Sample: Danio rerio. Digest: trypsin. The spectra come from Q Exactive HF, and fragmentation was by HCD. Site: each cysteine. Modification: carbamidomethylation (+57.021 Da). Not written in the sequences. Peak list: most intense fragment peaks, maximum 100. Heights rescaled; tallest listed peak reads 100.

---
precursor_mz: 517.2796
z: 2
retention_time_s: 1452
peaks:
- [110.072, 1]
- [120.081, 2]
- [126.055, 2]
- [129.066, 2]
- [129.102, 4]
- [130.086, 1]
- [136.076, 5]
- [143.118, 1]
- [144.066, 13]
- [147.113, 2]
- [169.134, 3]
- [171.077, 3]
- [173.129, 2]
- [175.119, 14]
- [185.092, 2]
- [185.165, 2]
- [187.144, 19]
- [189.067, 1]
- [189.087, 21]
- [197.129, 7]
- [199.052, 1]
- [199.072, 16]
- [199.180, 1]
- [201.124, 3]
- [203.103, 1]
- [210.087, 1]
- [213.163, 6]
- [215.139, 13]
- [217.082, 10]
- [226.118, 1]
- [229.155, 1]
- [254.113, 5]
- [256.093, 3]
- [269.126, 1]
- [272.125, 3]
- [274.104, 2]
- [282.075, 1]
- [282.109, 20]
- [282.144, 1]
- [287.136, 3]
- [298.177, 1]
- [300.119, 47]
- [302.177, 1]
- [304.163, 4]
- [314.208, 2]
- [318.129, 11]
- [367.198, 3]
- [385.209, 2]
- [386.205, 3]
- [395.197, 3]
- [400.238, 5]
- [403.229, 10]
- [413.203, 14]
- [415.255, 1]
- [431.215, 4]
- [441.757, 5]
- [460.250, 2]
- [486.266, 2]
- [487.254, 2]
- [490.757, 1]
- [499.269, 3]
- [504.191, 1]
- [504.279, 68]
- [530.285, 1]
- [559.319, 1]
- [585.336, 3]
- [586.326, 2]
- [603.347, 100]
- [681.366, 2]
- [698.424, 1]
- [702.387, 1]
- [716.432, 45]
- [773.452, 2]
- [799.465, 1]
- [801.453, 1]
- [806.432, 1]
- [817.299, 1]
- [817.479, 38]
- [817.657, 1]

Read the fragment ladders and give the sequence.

The precursor appears at m/z 517.2796 with charge 2+; its neutral mass is 1032.545 Da.

Series: y; read from: C-terminus; start: water plus a proton (19.018):
y1 175.119: +156.101 = R
y2 304.163: +129.044 = E
y3 403.229: +99.066 = V
y4 504.279: +101.050 = T
y5 603.347: +99.068 = V
y6 716.432: +113.085 = L/I
y7 817.479: +101.047 = T
From the last y ion to the whole peptide (MH+): 216.07 = possibly D + T, or E + S (order not shown)

From the N-terminus, the b series, with one proton (1.007) as its origin:
b2 217.082: +216.075 = possibly D + T, or E + S (order not shown)
b3 318.129: +101.047 = T
b4 431.215: +113.086 = L/I
b5 530.285: +99.070 = V

Putting the steps together: [gap 216.075]TLVTVER. This is not a full sequence. Read L as L or I.

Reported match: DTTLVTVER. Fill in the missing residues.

- DT: calculated 216.075, observed 216.075
Calculated mass 1032.545 Da; observed 1032.545 Da.

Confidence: firm, 99%
Matched peaks: {"internal VT-CO": 173.13, "y1": 175.12, "internal TT-H2O": 185.09, "internal TL-CO": 187.14, "a2": 189.09, "internal TL-H2O": 197.13, "b2-H2O": 199.07, "internal VT": 201.12, "internal TT": 203.10, "internal TL": 215.14, "b2": 217.08, "y2-NH3": 287.14, "b3-H2O": 300.12, "y5²⁺": 302.18, "y2": 304.16, "internal TLV": 314.21, "b3": 318.13, "y3-NH3": 386.21, "y7-H2O²⁺": 400.24, "y3": 403.23, "b4-H2O": 413.20, "internal TTLV": 415.26, "b4": 431.22, "y4-H2O": 486.27, "y4-NH3": 487.25, "y4": 504.28, "b5": 530.29, "y5-H2O": 585.34, "y5-NH3": 586.33, "y5": 603.35, "y6-H2O": 698.42, "y6": 716.43, "y7-H2O": 799.47, "y7": 817.48}